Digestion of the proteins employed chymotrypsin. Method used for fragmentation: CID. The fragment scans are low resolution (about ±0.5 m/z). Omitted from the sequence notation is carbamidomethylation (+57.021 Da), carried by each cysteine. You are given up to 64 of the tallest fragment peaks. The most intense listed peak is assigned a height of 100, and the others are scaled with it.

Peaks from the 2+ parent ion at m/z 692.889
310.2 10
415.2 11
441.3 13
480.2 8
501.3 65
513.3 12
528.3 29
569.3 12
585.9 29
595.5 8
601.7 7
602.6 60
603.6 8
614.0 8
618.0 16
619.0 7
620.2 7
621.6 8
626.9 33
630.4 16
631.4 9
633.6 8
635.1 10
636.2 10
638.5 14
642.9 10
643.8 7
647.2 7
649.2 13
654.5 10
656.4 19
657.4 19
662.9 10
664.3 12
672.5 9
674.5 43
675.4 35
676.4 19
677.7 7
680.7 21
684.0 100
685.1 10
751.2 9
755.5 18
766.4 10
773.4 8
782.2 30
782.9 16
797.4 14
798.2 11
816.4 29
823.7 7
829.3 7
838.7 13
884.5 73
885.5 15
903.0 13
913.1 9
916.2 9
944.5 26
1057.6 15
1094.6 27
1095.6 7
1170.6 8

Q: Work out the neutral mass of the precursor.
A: 1383.763 Da; that is (m/z − 1.00728) times 2.

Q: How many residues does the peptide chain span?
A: It contains 13 residues.

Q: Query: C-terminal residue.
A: N = asparagine.

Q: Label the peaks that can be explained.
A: 501.3 y5 | 630.4 y6 | 816.4 y8 | 944.5 y9 | 1057.6 y10 | 1170.6 y11 | 585.9 y11^2 | 441.3 b4 | 569.3 b5 | 755.5 b7 | 884.5 b8 | 1094.6 b10 | 626.9 b12^2 | 310.2 b3-H2O | 684.0 prec-H2O^2 | 885.5 b8 isotope | 1095.6 b10 isotope

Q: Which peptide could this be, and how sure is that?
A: ITILKEGEPIGTN
Certainty: 99%

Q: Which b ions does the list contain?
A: b4, b5, b7, b8, b10 and b12.